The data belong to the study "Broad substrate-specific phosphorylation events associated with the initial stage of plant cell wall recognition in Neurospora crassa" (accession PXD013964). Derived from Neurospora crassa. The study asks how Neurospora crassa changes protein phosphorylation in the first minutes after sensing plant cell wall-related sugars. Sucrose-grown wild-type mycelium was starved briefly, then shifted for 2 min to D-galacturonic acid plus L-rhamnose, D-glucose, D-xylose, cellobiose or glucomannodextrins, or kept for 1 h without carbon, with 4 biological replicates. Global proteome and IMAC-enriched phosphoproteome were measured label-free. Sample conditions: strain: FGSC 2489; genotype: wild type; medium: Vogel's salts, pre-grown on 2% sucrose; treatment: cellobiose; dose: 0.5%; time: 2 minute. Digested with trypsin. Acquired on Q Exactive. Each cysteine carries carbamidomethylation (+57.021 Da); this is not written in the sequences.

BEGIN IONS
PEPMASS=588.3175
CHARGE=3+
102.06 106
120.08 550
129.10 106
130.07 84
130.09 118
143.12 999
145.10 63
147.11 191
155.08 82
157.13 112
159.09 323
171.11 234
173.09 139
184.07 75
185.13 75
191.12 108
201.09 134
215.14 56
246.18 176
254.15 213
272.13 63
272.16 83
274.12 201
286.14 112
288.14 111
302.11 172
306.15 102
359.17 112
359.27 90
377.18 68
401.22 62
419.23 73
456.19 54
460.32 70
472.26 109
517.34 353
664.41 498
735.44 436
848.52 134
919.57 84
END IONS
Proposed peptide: GIDWATAEALAFGTLVK
Match probability: 99%
Not ruled out: n/a
Formula: C82H127N19O24; Calculated mass: 1761.9301 Da; Precursor mass error: +0.3 ppm; Cleavages seen: 11 of 16
Peak assignments: 102.06 [imm(E)] | 120.08 [imm(F)] | 129.10 [y(1)-18] | 130.09 [y(1)-17] | 143.12 [a(2)] | 145.10 [int AT-28] | 147.11 [y(1)] | 155.08 [int AT-18] | 157.13 [int AL-28] | 159.09 [imm(W)] | 171.11 [b(2)] | 173.09 [int AT] | 185.13 [int AL] | 201.09 [int AE] | 215.14 [int TL] | 246.18 [y(2)] | 254.15 [int GTL-18] | 272.13 [int AEA] | 272.16 [int GTL] | 274.12 [int DW-28] | 286.14 [b(3)] | 288.14 [int FGT-18] | 302.11 [int DW] | 306.15 [int FGT] | 359.17 [int WAT] | 359.27 [y(3)] | 377.18 [int AFGT] | 419.23 [int FGTL] | 460.32 [y(4)] | 517.34 [y(5)] | 664.41 [y(6)] | 735.44 [y(7)] | 848.52 [y(8)] | 919.57 [y(9)]